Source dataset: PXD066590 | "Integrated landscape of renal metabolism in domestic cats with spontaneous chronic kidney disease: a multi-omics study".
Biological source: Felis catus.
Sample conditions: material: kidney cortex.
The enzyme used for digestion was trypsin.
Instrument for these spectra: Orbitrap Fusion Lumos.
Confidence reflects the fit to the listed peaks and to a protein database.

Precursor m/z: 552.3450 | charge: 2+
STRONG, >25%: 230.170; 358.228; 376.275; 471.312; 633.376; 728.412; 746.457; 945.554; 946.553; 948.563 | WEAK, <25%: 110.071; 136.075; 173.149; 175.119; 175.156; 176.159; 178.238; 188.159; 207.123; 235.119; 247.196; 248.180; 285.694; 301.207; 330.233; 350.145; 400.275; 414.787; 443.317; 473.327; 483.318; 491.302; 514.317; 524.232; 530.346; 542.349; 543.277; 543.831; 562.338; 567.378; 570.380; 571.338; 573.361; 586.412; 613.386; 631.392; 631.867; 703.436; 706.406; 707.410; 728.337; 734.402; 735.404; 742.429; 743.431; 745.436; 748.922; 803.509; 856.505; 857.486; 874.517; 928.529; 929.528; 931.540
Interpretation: [TMT6plex]-AGLAADK[TMT6plex]
Confidence: near certain, 99%
Modified residues: a TMT 6/10/11-plex tag on the N-terminus and a TMT 6/10/11-plex tag on K7
Calculated monoisotopic mass: 1102.6752 Da
Explained intensity: 52%
Measured neutral mass: 1102.675 Da
Order not fixed by the main ion series: none
Peak annotations:
y1 +K[TMT6plex]: 376.275
y2 +D: 491.302
y3 +A: 562.338
y4 +A: 633.376
y5 +L: 746.457
b1 +[TMT6plex]-A: 301.207
b2 +G: 358.228
b3 +L: 471.312
b4 +A: 542.349
b5 +A: 613.386
b6 +D: 728.412
a2: 330.233
a3: 443.317
prec-NH3 2+: 543.831
intact tag: 230.170
Likely interfering peptide: [TMT6plex]-VGQGYPHDPPK[TMT6plex] [z=3] - y2 473.327, b3 514.317, y3 570.380, b4 571.338, b5 734.402